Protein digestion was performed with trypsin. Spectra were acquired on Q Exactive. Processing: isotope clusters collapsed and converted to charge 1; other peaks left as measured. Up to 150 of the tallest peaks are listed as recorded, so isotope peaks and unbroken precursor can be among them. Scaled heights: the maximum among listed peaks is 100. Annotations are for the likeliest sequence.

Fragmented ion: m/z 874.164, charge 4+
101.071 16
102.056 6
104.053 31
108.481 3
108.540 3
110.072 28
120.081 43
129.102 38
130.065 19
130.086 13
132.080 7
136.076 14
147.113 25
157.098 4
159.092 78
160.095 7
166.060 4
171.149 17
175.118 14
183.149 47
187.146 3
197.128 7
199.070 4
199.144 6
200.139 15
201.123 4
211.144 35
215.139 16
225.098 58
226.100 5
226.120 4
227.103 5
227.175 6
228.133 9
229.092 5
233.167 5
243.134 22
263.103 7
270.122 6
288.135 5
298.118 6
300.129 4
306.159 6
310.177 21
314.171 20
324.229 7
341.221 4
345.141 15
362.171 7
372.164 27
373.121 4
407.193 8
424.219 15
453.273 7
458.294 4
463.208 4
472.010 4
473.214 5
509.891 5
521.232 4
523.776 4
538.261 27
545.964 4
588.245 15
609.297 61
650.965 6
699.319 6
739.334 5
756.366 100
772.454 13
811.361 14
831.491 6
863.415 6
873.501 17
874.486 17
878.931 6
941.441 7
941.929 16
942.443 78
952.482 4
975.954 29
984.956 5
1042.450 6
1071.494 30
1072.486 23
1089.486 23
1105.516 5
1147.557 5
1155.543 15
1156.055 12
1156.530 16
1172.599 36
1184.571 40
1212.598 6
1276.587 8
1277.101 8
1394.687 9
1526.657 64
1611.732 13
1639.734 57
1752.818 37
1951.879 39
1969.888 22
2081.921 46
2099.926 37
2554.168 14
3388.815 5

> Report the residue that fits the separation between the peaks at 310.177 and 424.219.
The distance between the peaks is 114.042, which fits the residue mass of asparagine (N), 114.043.

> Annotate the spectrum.
147.11 -> y1 +K, 310.18 -> y2 +Y, 424.22 -> y3 +N, 538.26 -> y4 +N, 609.30 -> y5 +A, 756.37 -> y6 +F, 942.44 -> y7 +W, 1071.49 -> y8 +E, 1184.57 -> y9 +L, 1394.69 -> y11 +PL, 225.10 -> b2 +SH, 372.16 -> b3 +F, 473.21 -> b4 +T, 588.25 -> b5 +D, 699.32 -> b12^2, 1526.66 -> b13 +E, 1639.73 -> b14 +L, 1752.82 -> b15 +I, 941.44 -> b16^2 +E, 984.96 -> b17^2 +S, 2099.93 -> b18 +M, 1155.54 -> b20^2 +PL, 1276.59 -> b22^2 +LE, 129.10 -> y1-H2O, 130.09 -> y1-NH3, 407.19 -> y3-NH3, 521.23 -> y4-NH3, 739.33 -> y6-NH3, 463.21 -> y7-NH3^2, 811.36 -> b14-H2O^2, 1951.88 -> b17-NH3, 975.95 -> b17-H2O^2, 2081.92 -> b18-H2O, 1611.73 -> a14, 183.15 -> int PL-CO, 211.14 -> int PL, 215.14 -> int EL-CO, 227.18 -> int LI, 229.09 -> int NN, 243.13 -> int EL, 300.13 -> int ANN, 324.23 -> int PLL, 453.27 -> int PLLE, 101.07 -> Imm-Q, 102.06 -> Imm-E, 104.05 -> Imm-M, 110.07 -> Imm-H, 120.08 -> Imm-F, 136.08 -> Imm-Y, 159.09 -> Imm-W, 160.10 -> Imm-W 13C, 226.10 -> b2 13C

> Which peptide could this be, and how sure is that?
SHFTDKETGQEHELIESMPLLEWFANNYK (0.99)

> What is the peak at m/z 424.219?
At m/z 424.219 the ion is y3, which denotes the last 3 residues (NYK), charge 1+.

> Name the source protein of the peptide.
Eukaryotic peptide chain release factor subunit 1 (ETF1, P62495), residues 355 to 383.